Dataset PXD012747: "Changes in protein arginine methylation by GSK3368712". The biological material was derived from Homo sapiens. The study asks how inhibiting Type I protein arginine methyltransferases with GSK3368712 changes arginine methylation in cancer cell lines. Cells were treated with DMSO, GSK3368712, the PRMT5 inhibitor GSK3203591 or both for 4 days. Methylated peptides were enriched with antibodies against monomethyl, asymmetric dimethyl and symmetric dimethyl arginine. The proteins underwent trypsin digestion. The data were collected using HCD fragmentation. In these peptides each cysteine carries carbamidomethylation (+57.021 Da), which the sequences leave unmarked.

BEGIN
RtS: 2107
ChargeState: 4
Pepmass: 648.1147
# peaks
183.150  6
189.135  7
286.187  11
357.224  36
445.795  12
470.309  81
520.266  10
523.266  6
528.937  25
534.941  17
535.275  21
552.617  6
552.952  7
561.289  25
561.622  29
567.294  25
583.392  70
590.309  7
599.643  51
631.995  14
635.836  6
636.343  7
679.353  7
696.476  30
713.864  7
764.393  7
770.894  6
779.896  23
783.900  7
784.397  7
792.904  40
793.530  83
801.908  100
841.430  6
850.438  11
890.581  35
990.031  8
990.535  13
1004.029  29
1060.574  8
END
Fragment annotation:
189.135  y1
286.187  y2
357.224  y3
470.309  y4
583.392  y5
696.476  y6
793.530  y7
890.581  y8
445.795  y8^2
635.836  b11^2
679.353  b12^2
801.908  b15^2
534.941  b15^3
850.438  b16^2
567.294  b16^3
599.643  b17^3
631.995  b18^3
1004.029  b19^2
1060.574  b20^2
713.864  b13-18^2
764.393  b14-18^2
792.904  b15-18^2
841.430  b16-18^2
535.275  b15^3+i
636.343  b11^2+i
Proposed sequence: GAQQIHSIR[Methyl]QHSSTGPPPLLLAPR[Methyl]
Probability correct: 30%
Alternative assignments: something else (70%)